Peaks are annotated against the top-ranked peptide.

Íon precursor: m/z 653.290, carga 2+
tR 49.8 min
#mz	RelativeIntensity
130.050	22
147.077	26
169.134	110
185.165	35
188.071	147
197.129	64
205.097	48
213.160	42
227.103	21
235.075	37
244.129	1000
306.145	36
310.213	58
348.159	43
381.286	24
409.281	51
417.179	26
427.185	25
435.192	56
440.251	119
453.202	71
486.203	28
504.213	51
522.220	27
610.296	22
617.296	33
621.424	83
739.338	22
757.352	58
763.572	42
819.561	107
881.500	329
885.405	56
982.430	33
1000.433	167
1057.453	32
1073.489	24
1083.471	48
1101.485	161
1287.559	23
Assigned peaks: 205.097 [y1], 306.145 [y2], 610.296 [b6-H2O], 739.338 [b7-H2O], 757.352 [b7], 885.405 [b8], 982.430 [b9-H2O], 1000.433 [b9], 1073.489 [a10], 1083.471 [b10-H2O], 1101.485 [b10]
Possible peptides:
1. ELRDGGEQDTW: strong, 90%
Monoisotopic mass: 1304.5633 Da
Matched intensity: 20%
Bonds covered: 4 of 10
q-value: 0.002
From protein: Endoplasmic reticulum membrane sensor NFE2L1 (NFE2L1, Q14494)
Protein's organism: Homo sapiens

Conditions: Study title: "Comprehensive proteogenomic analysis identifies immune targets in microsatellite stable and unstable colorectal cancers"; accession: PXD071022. The analysed material came from Homo sapiens. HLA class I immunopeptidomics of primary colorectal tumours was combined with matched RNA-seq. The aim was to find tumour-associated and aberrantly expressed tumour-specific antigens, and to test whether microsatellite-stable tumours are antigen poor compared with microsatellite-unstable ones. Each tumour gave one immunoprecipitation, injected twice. Sample conditions: material: primary tumor tissue (large intestine); clinical group: colorectal adenocarcinoma; extract: HLA class I peptides (W6/32 immunoprecipitation). Digestion enzyme: none used. Instrument of acquisition: Orbitrap Ascend.